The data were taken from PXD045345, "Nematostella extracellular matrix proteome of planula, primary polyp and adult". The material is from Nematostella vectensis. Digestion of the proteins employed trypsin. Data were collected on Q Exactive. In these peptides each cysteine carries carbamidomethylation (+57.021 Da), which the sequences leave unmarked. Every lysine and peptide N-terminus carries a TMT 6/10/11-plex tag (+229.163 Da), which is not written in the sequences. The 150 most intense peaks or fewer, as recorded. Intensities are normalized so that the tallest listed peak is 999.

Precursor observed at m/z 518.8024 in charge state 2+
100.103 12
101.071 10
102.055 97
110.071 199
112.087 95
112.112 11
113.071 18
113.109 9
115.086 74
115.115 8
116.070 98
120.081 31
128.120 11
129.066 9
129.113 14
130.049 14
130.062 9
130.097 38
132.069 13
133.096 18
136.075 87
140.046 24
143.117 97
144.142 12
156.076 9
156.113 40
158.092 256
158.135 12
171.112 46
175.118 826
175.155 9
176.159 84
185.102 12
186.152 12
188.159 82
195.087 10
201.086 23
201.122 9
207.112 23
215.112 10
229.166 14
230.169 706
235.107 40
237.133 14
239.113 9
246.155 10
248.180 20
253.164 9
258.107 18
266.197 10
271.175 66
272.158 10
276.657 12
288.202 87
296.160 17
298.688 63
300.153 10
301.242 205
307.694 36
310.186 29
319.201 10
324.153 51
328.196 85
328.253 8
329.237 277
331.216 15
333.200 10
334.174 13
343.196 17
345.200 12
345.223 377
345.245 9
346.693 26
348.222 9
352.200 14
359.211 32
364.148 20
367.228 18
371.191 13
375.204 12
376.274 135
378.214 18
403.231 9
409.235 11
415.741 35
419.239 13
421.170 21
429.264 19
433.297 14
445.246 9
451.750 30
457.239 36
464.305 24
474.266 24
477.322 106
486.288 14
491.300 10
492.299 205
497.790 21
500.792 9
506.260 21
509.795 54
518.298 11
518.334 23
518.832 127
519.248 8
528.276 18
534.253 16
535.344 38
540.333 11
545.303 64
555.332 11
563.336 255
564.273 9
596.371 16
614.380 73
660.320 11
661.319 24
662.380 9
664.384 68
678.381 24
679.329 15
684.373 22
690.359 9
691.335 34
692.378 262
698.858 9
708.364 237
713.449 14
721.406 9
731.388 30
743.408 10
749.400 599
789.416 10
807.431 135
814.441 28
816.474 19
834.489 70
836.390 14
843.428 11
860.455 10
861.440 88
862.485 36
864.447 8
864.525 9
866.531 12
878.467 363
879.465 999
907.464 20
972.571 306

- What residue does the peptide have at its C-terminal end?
  Arginine, i.e. R.

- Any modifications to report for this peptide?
  No, there is none to report.

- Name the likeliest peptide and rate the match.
  - VYAEGIR - 99%

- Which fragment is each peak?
  102.055 imm. E, 112.087 imm. R-NH3, 129.113 imm. R, 136.075 imm. Y, 143.117 internal-GI-CO, 158.092 y1-NH3, 171.112 internal-GI, 175.118 y1, 201.086 internal-AE, 207.112 internal-YA-CO, 230.169 cleaved tag, 235.107 internal-YA, 258.107 internal-AEG, 271.175 y2-NH3, 288.202 y2, 300.153 internal-EGI, 301.242 a1, 328.196 y3-NH3, 329.237 b1, 345.223 y3, 364.148 internal-YAE, 371.191 internal-AEGI, 421.170 internal-YAEG, 457.239 y4-NH3, 464.305 a2, 474.266 y4, 492.299 b2, 509.795 prec-H2O²⁺, 528.276 y5-NH3, 535.344 a3, 545.303 y5, 563.336 b3, 664.384 a4, 690.359 y6-H2O, 691.335 y6-NH3, 692.378 b4, 708.364 y6, 721.406 a5, 731.388 b5-H2O, 749.400 b5, 834.489 a6, 862.485 b6

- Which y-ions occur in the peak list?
  y1, y2, y3, y4, y5 and y6.

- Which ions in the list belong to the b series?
  b1, b2, b3, b4, b5 and b6.